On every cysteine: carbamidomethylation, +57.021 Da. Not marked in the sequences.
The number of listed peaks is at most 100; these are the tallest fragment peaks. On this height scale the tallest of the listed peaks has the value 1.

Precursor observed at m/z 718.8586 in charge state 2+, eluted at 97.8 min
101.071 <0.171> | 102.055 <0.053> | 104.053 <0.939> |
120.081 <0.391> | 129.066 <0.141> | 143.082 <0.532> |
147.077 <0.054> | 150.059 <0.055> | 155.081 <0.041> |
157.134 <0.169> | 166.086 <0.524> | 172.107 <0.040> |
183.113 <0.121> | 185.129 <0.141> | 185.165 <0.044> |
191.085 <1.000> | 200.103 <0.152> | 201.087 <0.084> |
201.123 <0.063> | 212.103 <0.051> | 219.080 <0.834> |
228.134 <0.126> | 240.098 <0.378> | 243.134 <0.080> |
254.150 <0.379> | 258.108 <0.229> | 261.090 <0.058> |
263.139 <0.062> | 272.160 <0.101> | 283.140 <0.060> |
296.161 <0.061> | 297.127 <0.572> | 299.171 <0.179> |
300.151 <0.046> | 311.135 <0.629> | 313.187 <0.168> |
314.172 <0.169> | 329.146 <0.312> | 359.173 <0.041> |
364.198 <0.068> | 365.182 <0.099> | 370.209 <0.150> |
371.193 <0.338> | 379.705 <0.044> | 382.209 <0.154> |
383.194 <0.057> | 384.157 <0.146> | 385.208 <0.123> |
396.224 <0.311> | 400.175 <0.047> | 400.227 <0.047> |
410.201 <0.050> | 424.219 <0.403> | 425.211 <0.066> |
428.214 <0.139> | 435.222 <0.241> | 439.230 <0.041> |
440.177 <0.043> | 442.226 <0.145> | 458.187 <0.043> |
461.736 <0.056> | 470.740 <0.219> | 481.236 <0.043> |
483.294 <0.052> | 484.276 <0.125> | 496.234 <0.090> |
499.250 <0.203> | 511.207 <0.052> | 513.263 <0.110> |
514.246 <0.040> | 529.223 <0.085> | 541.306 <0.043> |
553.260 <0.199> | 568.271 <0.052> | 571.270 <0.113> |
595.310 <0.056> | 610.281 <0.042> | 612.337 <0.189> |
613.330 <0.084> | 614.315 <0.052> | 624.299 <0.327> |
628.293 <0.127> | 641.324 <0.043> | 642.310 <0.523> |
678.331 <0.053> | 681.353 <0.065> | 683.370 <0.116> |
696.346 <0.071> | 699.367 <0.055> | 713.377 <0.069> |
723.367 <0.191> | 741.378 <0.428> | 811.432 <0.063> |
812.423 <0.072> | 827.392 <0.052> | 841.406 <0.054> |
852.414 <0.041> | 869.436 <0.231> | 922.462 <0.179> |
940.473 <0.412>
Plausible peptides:
  EQAIEAVQAISMF: secure
PTMs: none
Calculated mass: 1435.7017 Da
Error: +0.6 ppm
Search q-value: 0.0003
Protein match: Myelin expression factor 2 (MYEF2, Q9P2K5)
Species: Homo sapiens
Measured neutral mass: 1435.703 Da
Residues the ladder does not order: E1-Q2
Ions assigned:
- 191.085: int(SM-28)
- 104.053: imm(M)
- 219.080: int(SM)
- 311.135: b3-18
- 297.127: y2
- 166.086: y1
- 642.310: b6
- 741.378: b7
- 940.473: b9
- 424.219: b4-18
- 120.081: imm(F)
- 254.150: int(AIS-18)
- 240.098: b2-18
- 624.299: b6-18
- 329.146: b3
- 869.436: b8
- 258.108: b2
- 553.260: b5-18
- 723.367: b7-18
- 299.171: int(AVQ)
- 922.462: b9-18
- 101.071: imm(Q)
- 157.134: int(AI-28)
- 314.172: int(AIE)
- 313.187: int(QAI)
- 200.103: int(QA)
- 370.209: int(AVQA)
- 384.157: y3
- 442.226: b4
- 185.129: int(AI)
- 428.214: int(EAVQ)
- 228.134: int(VQ)
- 385.208: int(AIEA)
- 183.113: int(IS-18)
- 571.270: b5
- 272.160: int(AIS)
- 201.087: int(EA)
- 243.134: int(IE)
- 201.123: int(IS)
- 296.161: int(AIE-18)
- 102.055: a1
- 678.331: y6-18
- 614.315: a6
- 852.414: b8-17
- 172.107: int(QA-28)

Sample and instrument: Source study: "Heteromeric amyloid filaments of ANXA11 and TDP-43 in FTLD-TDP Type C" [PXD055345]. The specimen is from Homo sapiens. Proteins were subjected to digestion with chymotrypsin. Acquired on Q Exactive Plus with HCD.